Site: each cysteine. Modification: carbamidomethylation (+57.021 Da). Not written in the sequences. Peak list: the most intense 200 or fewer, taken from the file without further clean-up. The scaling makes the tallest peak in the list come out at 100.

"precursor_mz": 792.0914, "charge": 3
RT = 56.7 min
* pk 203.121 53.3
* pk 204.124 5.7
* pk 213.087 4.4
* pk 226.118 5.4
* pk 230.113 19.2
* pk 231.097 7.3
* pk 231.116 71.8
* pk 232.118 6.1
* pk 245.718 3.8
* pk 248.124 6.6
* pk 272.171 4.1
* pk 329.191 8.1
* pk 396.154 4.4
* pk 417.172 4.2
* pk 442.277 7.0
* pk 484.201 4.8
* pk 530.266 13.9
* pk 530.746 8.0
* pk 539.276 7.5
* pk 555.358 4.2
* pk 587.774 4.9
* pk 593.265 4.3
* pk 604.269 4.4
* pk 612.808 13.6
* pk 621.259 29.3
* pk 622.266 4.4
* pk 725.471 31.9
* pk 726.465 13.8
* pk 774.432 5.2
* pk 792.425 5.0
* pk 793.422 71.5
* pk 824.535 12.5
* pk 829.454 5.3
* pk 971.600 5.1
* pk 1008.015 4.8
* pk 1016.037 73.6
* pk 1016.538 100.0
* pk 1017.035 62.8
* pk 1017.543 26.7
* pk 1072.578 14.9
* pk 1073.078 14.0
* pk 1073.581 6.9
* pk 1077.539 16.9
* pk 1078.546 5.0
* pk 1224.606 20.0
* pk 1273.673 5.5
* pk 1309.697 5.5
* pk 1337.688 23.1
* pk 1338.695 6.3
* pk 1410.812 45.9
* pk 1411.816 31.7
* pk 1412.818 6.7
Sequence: VMIPQEEHPDINFVGLLIGPR (secure)
Mods: none; Chemical formula: C108H172N28O30S; Monoisotopic mass: 2373.2515 Da; Error: +0.4 ppm; Observed mass: 2373.252 Da; Order not fixed by the main ion series: V1-M2, P4-E7, P9-N12, G15-L16, P20-R21
Fragment annotation: 1016.538 -> y18²⁺ 13C; 1016.037 -> y18²⁺; 231.116 -> b2; 1017.035 -> y18²⁺ 13C2; 203.121 -> a2; 1410.812 -> y13; 725.471 -> y7; 1411.816 -> y13 13C; 621.259 -> int PQEEH; 1017.543 -> y18²⁺ 13C3; 1072.578 -> y19²⁺; 1073.078 -> y19²⁺ 13C; 824.535 -> y8; 329.191 -> y3; 442.277 -> y4; 1073.581 -> y19²⁺ 13C2; 1412.818 -> y13 13C2; 232.118 -> b2 13C; 204.124 -> a2 13C; 226.118 -> int PQ; 774.432 -> y14²⁺; 971.600 -> y9; 484.201 -> int PQEE; 396.154 -> int EEH; 622.266 -> int PQEEH 13C; 213.087 -> int PD; 555.358 -> y5; 272.171 -> y2

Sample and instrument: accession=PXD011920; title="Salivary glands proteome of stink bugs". Recorded for this sample: material: salivary glands (mature females); extract: soluble protein, trypsin digest. The proteins were cleaved with trypsin. Measured on Q Exactive Plus.